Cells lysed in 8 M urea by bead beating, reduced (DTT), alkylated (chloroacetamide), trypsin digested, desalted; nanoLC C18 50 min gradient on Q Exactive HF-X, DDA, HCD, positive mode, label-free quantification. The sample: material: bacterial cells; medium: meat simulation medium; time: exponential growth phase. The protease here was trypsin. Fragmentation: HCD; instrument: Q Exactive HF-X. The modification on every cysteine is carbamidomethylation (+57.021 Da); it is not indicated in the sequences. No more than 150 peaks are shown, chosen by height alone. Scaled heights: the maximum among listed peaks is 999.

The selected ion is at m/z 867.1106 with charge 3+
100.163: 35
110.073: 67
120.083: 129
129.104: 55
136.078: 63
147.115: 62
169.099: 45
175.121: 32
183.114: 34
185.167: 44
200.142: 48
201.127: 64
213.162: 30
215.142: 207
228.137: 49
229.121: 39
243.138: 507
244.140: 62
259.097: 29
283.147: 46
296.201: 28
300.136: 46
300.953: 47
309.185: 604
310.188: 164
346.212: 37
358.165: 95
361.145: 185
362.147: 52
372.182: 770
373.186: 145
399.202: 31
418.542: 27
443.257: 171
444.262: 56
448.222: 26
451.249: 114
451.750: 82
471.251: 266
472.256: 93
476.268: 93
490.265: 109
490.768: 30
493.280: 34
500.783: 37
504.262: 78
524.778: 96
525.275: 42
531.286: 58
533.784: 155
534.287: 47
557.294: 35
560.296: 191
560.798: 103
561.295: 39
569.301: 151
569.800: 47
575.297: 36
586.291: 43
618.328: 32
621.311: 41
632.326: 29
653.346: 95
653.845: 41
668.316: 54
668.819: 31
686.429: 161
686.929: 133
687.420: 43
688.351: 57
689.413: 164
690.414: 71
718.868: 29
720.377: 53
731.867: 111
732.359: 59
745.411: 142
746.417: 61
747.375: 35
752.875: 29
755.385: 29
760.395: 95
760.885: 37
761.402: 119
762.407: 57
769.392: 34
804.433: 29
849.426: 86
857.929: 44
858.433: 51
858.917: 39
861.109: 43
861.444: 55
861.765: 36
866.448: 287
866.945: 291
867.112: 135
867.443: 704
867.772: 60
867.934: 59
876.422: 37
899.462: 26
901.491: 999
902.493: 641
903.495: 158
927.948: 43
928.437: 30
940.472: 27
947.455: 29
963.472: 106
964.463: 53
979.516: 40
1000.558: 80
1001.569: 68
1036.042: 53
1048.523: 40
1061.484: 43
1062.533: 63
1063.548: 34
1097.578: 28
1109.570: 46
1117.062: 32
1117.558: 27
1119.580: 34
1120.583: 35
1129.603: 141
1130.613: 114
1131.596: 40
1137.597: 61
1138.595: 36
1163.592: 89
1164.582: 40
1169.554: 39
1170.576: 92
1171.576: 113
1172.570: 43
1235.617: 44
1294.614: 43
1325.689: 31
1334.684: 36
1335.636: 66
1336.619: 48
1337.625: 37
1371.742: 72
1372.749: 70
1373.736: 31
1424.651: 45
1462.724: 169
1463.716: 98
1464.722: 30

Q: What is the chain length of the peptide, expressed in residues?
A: Number of residues: 26.

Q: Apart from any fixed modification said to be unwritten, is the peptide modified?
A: Reportable modification: yes; cyclisation to pyroglutamate on the N-terminus.

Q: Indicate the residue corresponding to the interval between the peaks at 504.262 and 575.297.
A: They sit 71.035 apart, and that matches alanine (A) (residue mass 71.037).

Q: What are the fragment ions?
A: imm H = 110.073 | y1-H2O = 129.104 | y1 = 147.115 | y5-H2O = 443.257 | y5-H2O M+1 = 444.262 | a5 = 476.268 | b10++ = 490.265 | b10++ M+1 = 490.768 | b5 = 504.262 | b11-H2O++ = 524.778 | b11-H2O++ M+1 = 525.275 | b11++ = 533.784 | b11++ M+1 = 534.287 | b6-H2O = 557.294 | b12-H2O++ = 560.296 | b12-H2O++ M+1 = 560.798 | b12-H2O++ M+2 = 561.295 | b12++ = 569.301 | b12++ M+1 = 569.800 | b6 = 575.297 | y6 = 621.311 | b7 = 632.326 | b14++ = 653.346 | b14++ M+1 = 653.845 | b15++ = 718.868 | y7 = 720.377 | y14++ = 731.867 | b8 = 745.411 | b8 M+1 = 746.417 | b16-H2O++ = 760.395 | b16-NH3++ = 760.885 | b16++ = 769.392 | y8 = 849.426 | precursor-H2O+++ = 861.109 | precursor-H2O+++ M+1 = 861.444 | precursor+++ = 867.112 | y18++ = 927.948 | b19++ = 940.472 | y9 = 963.472 | b10 = 979.516 | y21++ = 1048.523 | y10 = 1062.533 | y22++ = 1117.062 | y22++ M+1 = 1117.558 | b12-H2O = 1119.580 | b12-NH3 = 1120.583 | b12 = 1137.597 | b12 M+1 = 1138.595 | y11 = 1163.592 | b24++ = 1170.576 | y25-H2O++ = 1235.617 | y12 = 1294.614 | y14 = 1462.724 | y14 M+1 = 1463.716 | y14 M+2 = 1464.722

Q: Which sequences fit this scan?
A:
- [Gln->pyro-Glu]-QAAIHAGIPHSAPAMTVNEVCGSGLK (99%)
Another precursor seems to contribute: YFSEFNAETQDDLR, charge 2, m/z 867.90; its peaks: y1 = 175.121 | y6 = 747.375 | y7 = 876.422 | y8 = 947.455 | y12 = 1424.651